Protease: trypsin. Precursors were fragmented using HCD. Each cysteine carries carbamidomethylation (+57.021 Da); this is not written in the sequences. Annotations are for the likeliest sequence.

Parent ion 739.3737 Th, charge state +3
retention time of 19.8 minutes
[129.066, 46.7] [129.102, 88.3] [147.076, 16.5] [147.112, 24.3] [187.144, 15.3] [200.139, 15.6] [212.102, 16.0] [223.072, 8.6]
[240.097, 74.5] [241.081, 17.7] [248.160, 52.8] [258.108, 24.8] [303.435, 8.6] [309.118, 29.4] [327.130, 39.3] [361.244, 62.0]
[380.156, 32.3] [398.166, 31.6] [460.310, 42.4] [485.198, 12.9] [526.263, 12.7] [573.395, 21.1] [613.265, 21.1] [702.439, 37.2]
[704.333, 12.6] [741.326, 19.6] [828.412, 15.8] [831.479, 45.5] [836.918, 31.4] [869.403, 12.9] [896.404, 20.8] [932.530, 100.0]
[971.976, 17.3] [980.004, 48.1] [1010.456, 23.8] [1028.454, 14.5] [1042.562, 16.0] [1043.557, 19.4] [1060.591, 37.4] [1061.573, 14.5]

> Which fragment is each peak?
147.112 -> y1 +K | 248.160 -> y2 +T | 361.244 -> y3 +L | 460.310 -> y4 +V | 573.395 -> y5 +I | 702.439 -> y6 +E | 831.479 -> y7 +E | 932.530 -> y8 +T | 1060.591 -> y9 +Q | 836.918 -> y15 2+ | 980.004 -> y18 2+ +SAK | 258.108 -> b2 +EQ | 1028.454 -> b10 | 129.102 -> y1-H2O | 1042.562 -> y9-H2O | 1043.557 -> y9-NH3 | 828.412 -> y15-NH3 2+ | 240.097 -> b2-H2O | 241.081 -> b2-NH3 | 327.130 -> b3-H2O | 398.166 -> b4-H2O | 526.263 -> b5-H2O | 896.404 -> b9-H2O | 1010.456 -> b10-H2O | 200.139 -> AK internal | 485.198 -> PGSEN internal

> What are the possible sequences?
EQSAKPGSENQQTEEIVLTK (very high)

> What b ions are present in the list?
b2 and b10.

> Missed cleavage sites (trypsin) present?
None present.

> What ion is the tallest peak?
For m/z 932.530, the assignment is y8: the last 8 residues (TEEIVLTK), charge 1+.

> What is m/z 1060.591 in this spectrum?
m/z 1060.591: y9, the last 9 residues (QTEEIVLTK), charge 1+.